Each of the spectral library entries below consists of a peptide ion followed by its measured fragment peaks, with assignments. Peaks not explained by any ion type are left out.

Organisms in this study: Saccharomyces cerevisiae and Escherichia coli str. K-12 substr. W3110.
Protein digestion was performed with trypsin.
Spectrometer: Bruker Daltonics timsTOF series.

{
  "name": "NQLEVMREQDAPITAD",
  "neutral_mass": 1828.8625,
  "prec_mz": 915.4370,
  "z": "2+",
  "peak_mz": [306.127, 485.234, 516.264, 584.302, 587.303, 657.805, 698.307, 762.872, 804.394, 871.452, 959.431, 1000.490, 1243.571, 1296.593, 1314.605, 1411.662, 1496.758, 1507.725, 1524.740, 1625.792, 1678.817, 1696.827, 1829.866],
  "relInt": [8, 11, 100, 9, 14, 22, 9, 21, 10, 9, 13, 12, 22, 30, 82, 37, 22, 14, 12, 35, 41, 31, 99],
  "ann": ["y3", "b4", "y5", "b5", "y6", "b11(2+)", "b6-NH3", "b13(2+)", "b14-H2O(2+)", "b7", "y9", "b8", "b10", "b11-H2O", "b11", "b12", "a13", "b13-NH3", "b13", "b14", "b15-H2O", "b15", "prec"]
}
Assignment confidence: 99%

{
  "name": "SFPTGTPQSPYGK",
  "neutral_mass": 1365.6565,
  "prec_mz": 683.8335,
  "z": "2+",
  "peak_mz": [313.151, 357.178, 388.703, 464.249, 467.737, 509.252, 533.272, 551.282, 582.289, 631.315, 640.320, 640.824, 776.393, 877.439, 916.456, 934.459, 1035.506, 1114.551, 1132.562],
  "relInt": [2, 9, 2, 9, 2, 3, 4, 7, 5, 2, 2, 2, 31, 3, 6, 17, 24, 19, 100],
  "ann": ["int. PQS", "int. PTGT", "y7(2+)", "y4", "y9(2+)", "y10-H2O(2+)", "y5-H2O", "y5", "int. PTGTPQ", "y12-H2O(2+)", "y12(2+)", "y12(2+) 13C", "y7", "y8", "y9-H2O", "y9", "y10", "y11-H2O", "y11"]
}
Assignment confidence: 99%